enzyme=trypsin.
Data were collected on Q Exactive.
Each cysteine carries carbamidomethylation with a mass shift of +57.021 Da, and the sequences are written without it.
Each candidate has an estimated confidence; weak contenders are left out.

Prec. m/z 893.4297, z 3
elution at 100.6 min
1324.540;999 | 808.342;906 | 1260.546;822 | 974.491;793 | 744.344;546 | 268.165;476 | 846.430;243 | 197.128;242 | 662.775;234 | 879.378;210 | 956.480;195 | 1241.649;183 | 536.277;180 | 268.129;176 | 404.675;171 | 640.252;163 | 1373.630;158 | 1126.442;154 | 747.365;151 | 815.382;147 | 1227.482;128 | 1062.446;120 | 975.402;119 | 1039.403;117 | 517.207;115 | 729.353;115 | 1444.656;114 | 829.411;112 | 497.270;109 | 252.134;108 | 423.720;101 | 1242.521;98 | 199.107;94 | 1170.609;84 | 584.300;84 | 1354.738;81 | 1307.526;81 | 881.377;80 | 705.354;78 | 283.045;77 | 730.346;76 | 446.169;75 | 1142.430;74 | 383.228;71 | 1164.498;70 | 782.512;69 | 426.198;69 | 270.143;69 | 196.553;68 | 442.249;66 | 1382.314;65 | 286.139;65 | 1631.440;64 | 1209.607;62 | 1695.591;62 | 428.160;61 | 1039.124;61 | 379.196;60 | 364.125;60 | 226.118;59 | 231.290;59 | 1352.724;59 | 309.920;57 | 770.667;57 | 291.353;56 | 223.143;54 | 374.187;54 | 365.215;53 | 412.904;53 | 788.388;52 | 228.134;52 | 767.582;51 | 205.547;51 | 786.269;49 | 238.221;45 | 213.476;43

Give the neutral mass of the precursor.
By the relation M = (m/z − 1.00728) × 3, M is 2677.267 Da.

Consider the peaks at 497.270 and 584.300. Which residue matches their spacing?
The spacing of 87.030 matches serine (S), whose residue mass is 87.032.

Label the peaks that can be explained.
640.252 y5 | 808.342 y7 | 404.675 y7^2 | 879.378 y8 | 1039.403 y9 | 1126.442 y10 | 1227.482 y11 | 1324.540 y12 | 662.775 y12^2 | 270.143 b3 | 383.228 b4 | 497.270 b5 | 584.300 b6 | 747.365 b7 | 846.430 b8 | 974.491 b9 | 1170.609 b11 | 1241.649 b12 | 1354.738 b13 | 744.344 y7-CH4SO | 815.382 y8-CH4SO | 1062.446 y10-CH4SO | 1260.546 y12-CH4SO | 1307.526 y12-NH3 | 1373.630 y13-CH4SO | 1444.656 y14-CH4SO | 252.134 b3-H2O | 365.215 b4-H2O | 729.353 b7-H2O | 730.346 b7-NH3 | 829.411 b8-NH3 | 956.480 b9-H2O | 197.128 internal PV | 199.107 internal PT | 226.118 internal QP | 228.134 internal LN | 268.129 internal PTS-H2O | 268.165 internal PVA | 286.139 internal PTS | 446.169 internal PTSC | 517.207 internal PTSCA

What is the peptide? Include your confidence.
- PATLNSYVQPVALPTSCAPAGTM(+15.99)CR | 0.99